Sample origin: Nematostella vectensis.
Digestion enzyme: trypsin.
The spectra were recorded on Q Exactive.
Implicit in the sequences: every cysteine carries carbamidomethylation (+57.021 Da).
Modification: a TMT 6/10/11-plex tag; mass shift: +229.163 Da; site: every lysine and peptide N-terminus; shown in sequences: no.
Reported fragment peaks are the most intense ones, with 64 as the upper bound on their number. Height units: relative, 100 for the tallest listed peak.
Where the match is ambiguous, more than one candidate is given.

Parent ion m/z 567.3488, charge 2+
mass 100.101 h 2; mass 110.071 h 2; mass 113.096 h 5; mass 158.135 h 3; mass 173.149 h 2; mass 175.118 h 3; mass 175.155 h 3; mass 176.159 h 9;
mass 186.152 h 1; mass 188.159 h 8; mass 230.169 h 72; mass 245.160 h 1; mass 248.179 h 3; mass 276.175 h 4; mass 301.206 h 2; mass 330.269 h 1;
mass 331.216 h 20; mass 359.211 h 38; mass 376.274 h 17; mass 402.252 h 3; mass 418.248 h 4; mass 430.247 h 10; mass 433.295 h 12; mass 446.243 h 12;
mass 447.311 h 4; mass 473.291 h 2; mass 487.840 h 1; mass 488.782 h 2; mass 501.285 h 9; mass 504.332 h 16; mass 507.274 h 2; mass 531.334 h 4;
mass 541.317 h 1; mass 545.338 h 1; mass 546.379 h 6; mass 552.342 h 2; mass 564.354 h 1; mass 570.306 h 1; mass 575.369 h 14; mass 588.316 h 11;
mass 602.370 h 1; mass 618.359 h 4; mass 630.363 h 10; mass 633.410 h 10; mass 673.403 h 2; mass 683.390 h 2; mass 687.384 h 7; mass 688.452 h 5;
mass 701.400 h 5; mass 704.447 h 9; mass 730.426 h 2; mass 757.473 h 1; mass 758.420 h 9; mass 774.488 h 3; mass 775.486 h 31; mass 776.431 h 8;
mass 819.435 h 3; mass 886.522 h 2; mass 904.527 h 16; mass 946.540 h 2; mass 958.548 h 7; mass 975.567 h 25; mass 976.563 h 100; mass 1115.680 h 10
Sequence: EAASLGK
Confidence: very high
Modified residues: only the fixed ones
Elemental formula: C44[13C]8H90N10[15N]2O15
Mass error: -2.4 ppm
Bonds covered: 6 of 6
Species: Nematostella vectensis
Neutral mass: 1132.683 Da
Residues the ladder does not order: none
Ion assignments: cleaved tag = 230.17; a1 = 331.22; b1 = 359.21; y1 = 376.27; a2 = 402.25; b2 = 430.25; y2 = 433.30; a3 = 473.29; b3 = 501.29; y3 = 546.38; b4-H2O = 570.31; b4 = 588.32; y4 = 633.41; a5 = 673.40; b5-H2O = 683.39; b5 = 701.40; y5 = 704.45; a6 = 730.43; y6-H2O = 757.47; b6 = 758.42; y6 = 775.49